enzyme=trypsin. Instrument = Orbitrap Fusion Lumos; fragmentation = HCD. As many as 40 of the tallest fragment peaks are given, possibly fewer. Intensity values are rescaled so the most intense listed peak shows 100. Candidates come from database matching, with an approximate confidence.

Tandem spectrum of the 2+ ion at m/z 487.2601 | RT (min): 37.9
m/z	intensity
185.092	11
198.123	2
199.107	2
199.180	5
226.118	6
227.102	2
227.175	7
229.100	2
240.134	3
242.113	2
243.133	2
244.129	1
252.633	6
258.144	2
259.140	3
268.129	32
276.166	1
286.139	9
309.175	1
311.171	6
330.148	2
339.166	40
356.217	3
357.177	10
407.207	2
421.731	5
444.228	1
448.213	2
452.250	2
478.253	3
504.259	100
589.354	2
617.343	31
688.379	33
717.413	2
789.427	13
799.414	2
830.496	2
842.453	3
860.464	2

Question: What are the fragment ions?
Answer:
| m/z | ion |
|---|---|
| 185.09 | b2 |
| 226.12 | internal ATA-H2O |
| 229.10 | internal PM |
| 244.13 | internal ATA |
| 252.63 | y4^2 |
| 258.14 | a3 |
| 259.14 | y2-NH3 |
| 268.13 | b3-H2O |
| 276.17 | y2 |
| 286.14 | b3 |
| 309.18 | y5^2 |
| 330.15 | internal PMT |
| 339.17 | b4-H2O |
| 357.18 | b4 |
| 407.21 | y3 |
| 421.73 | y8-H2O^2 |
| 452.25 | b5-H2O |
| 478.25 | p-H2O^2 |
| 504.26 | y4 |
| 617.34 | y5 |
| 688.38 | y6 |
| 789.43 | y7 |
| 842.45 | y8-H2O |
| 860.46 | y8 |

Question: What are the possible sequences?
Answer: (+42.01)-AATAIPMTR
Conf.: confident
Close rivals: none found

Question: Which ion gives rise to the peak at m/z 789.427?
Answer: m/z 789.427 is identified as y7, representing the last 7 residues (TAIPMTR), charge 1+.

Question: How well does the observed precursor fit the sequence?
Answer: Computed m/z 487.2604, giving -0.6 ppm error.

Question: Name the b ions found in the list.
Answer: b2, b3 and b4.